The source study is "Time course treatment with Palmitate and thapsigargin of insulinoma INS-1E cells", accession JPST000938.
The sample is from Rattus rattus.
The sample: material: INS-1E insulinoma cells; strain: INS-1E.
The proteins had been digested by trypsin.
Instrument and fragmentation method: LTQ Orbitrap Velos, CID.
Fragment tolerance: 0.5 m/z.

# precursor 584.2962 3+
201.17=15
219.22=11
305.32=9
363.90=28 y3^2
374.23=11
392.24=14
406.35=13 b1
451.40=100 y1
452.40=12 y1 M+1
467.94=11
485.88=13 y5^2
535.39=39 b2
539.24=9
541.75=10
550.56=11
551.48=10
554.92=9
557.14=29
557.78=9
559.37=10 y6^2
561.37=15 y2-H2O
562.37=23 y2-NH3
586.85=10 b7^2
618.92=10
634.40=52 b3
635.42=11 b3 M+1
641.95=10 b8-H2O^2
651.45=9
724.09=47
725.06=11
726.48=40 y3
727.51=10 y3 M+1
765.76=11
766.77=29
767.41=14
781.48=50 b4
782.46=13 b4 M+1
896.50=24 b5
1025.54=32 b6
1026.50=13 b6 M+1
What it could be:
1) [+304.2054]-TEVM[+15.9949]DEM[+15.9949]QK[+304.2054]	99%
Molecular formula: C58[13C]14H123N17[15N]2O26S2; Calculated mass: 1749.8738 Da; Bonds covered: 8 of 8; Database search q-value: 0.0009; Measured neutral mass: 1749.867 Da; Order not fixed by the main ion series: none